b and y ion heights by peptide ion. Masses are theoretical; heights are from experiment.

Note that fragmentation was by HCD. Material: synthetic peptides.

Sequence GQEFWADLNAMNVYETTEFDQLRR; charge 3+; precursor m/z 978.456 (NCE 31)
175.12 37 y1
186.09 100 b2
315.13 74 b3
462.20 14 b4
572.36 62 y4
648.28 15 b5
719.31 8 b6
729.35 6 y11(2+)
778.89 5 y12(2+)
834.46 7 y6
901.43 14 y14(2+)
936.95 24 y15(2+)
993.97 43 y16(2+)
1050.51 58 y17(2+)
1108.03 49 y18(2+)
1143.54 85 y19(2+)
1165.60 8 y9
1236.58 52 y20(2+)
1310.12 10 y21(2+)
1374.64 9 y22(2+)
1457.70 7 y11

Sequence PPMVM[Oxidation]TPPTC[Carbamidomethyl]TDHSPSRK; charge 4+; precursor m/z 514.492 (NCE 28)
147.11 3 y1
326.15 3 b3
356.20 5 y6(2+)
425.22 25 b4
461.55 35 y12(3+)
464.24 2 y8(2+)
487.30 13 y4
495.24 1 y13(3+)
544.25 11 y9(2+)
572.26 22 b5
574.33 7 y5
594.77 18 y10(2+)
643.30 100 y11(2+)
673.30 28 b6
691.83 69 y12(2+)
711.39 9 y6
742.35 5 y13(2+)
927.46 3 y8

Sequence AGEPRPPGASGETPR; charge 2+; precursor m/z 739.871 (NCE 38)
129.07 8 b2
175.12 16 y1
258.11 4 b3
272.17 14 y2
373.22 22 y3
436.22 10 y9(2+)
484.74 53 y10(2+)
511.26 26 b5
559.28 5 y5
611.32 100 y12(2+)
646.32 4 y6
774.37 6 y8
871.43 18 y9
968.48 77 y10
977.48 6 b11
1106.52 21 b12
1207.57 10 b13

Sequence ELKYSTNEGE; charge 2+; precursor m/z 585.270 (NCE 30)
148.06 67 y1
205.08 100 y2
243.13 7 b2
334.12 9 y3
371.23 5 b3
448.17 7 y4
483.23 2 b8(2+)
534.29 11 b4
549.22 5 y5
621.32 11 b5
636.25 2 y6
722.37 5 b6
799.31 3 y7
836.41 14 b7
927.41 27 y8
965.46 12 b8
1022.48 5 b9

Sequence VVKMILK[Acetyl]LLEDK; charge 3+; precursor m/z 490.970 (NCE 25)
147.11 3 y1
199.14 12 b2
252.64 2 y4(2+)
262.14 12 y2
309.18 6 y5(2+)
327.24 1 b3
342.73 2 b6(2+)
391.18 11 y3
394.23 10 y6(2+)
427.78 17 b7(2+)
450.77 8 y7(2+)
458.28 4 b4
484.32 5 b8(2+)
504.27 38 y4
571.36 14 b5
572.84 1 y9(2+)
617.35 55 y5
636.88 100 y10(2+)
684.45 14 b6
686.42 41 y11(2+)
787.46 22 y6
854.55 15 b7
900.54 6 y7
967.64 6 b8
1013.62 4 y8
1144.66 5 y9

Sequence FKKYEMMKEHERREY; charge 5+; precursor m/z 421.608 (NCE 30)
182.08 69 y1
276.17 7 b2
297.15 10 y6(3+)
312.17 13 y4(2+)
348.69 4 b5(2+)
376.69 10 y5(2+)
382.86 6 y8(3+)
405.87 8 b9(3+)
426.54 23 y9(3+)
445.22 100 y6(2+)
470.22 27 y10(3+)
509.74 82 y7(2+)
513.23 14 y11(3+)
543.78 6 b8(2+)
567.59 32 y12(3+)
573.79 86 y8(2+)
598.64 4 b13(3+)
610.29 35 y13(3+)
639.31 49 y9(2+)
704.83 20 y10(2+)
769.35 20 y11(2+)
850.88 13 y12(2+)

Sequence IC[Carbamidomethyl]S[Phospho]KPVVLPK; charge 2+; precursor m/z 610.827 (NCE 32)
147.11 14 y1
244.17 100 y2
274.12 12 b2
357.25 16 y3
456.32 5 y4
554.29 8 y9(2+)
555.39 2 y5
569.22 3 b4
652.44 38 y6
765.34 2 b6
780.53 4 y7
864.40 7 b7
947.53 6 y8
977.49 9 b8